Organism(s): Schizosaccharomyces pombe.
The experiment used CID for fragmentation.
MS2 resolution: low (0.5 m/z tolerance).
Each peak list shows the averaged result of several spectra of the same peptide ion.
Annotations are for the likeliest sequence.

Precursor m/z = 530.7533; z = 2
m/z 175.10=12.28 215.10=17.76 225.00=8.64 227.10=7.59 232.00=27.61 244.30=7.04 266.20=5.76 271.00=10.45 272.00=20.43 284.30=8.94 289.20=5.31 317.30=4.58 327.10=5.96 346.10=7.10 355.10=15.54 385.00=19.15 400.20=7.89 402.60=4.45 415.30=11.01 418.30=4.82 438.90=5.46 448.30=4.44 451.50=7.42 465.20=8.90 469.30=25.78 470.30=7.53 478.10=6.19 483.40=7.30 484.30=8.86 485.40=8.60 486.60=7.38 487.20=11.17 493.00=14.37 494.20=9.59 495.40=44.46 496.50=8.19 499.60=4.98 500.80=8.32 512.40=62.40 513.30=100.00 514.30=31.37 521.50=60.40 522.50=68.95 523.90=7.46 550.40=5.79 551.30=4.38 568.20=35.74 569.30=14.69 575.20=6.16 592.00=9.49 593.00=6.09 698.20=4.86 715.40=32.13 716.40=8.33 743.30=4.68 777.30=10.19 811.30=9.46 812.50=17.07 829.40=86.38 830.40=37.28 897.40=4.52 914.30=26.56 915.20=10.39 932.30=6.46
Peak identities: 355.10 is y(3)+ +AHK, 469.30 is y(4)+ +N, 568.20 is y(5)+ +V, 715.40 is y(6)+ +F, 829.40 is y(7)+ +N, 415.30 is y(7)++, 495.40 is y(8)++ +C(+57.02), 232.00 is b(2)+ +AC(+57.02), 346.10 is b(3)+ +N, 493.00 is b(4)+ +F, 777.30 is b(7)+ +VNA, 914.30 is b(8)+ +H, 698.20 is y(6)-NH3+, 811.30 is y(7)-H2O+, 575.20 is b(5)-NH3+, 897.40 is b(8)-NH3+, 521.50 is precursor-H2O++, 522.50 is precursor-NH3++, 470.30 is y(4)+ isotope, 569.30 is y(5)+ isotope, 716.40 is y(6)+ isotope, 830.40 is y(7)+ isotope, 915.20 is b(8)+ isotope
Shortlist:
- AC(+57.02)NFVNAHK (secure)
Mods: carbamidomethylation on C2; Formula: C45H69N15O13S; Monoisotopic mass: 1059.4920 Da; Protein match: Uncharacterized protein C11C11.06c (SPBC11C11.06c, Q10195); Order not shown by the fragments: none